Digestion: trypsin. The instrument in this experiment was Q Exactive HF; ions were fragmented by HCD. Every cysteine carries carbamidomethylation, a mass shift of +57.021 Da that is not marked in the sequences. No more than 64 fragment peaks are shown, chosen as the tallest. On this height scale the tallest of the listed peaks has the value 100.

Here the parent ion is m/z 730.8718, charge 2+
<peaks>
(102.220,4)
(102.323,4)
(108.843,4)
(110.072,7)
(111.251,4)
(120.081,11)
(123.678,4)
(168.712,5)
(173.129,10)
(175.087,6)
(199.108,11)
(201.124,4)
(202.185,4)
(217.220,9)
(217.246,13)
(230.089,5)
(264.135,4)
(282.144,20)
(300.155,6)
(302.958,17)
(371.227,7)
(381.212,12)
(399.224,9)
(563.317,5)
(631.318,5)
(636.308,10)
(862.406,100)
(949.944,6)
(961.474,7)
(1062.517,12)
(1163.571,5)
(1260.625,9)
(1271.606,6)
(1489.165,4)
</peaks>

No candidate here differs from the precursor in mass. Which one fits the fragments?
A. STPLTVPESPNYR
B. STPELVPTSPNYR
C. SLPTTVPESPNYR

Best fit: C
Ion matches (b and y): 5 for A, 1 for B and 8 for C.

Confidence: 0.99
Fragment matches:
* 173.129 = a(2)
* 199.108 = internal PT
* 201.124 = b(2)
* 282.144 = internal PTT-H2O
* 300.155 = internal PTT
* 371.227 = a(4)
* 381.212 = b(4)-H2O
* 399.224 = b(4)
* 636.308 = y(5)
* 862.406 = y(7)
* 961.474 = y(8)
* 1062.517 = y(9)
* 1163.571 = y(10)
* 1260.625 = y(11)